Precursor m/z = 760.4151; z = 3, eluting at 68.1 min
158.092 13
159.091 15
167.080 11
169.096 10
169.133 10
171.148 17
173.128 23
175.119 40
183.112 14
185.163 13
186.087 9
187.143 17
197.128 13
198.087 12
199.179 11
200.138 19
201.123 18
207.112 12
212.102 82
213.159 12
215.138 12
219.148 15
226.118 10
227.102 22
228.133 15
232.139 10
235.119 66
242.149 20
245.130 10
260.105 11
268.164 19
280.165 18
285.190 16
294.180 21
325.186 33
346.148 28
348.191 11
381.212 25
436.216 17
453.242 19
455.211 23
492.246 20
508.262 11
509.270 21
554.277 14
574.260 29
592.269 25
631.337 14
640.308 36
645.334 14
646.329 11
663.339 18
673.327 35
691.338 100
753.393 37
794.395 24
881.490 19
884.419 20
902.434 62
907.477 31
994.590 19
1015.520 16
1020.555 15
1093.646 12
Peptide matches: not identified
Neutral mass: 2278.223 Da

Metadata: Proteins were proteolysed with trypsin. Fragment ions were generated by HCD.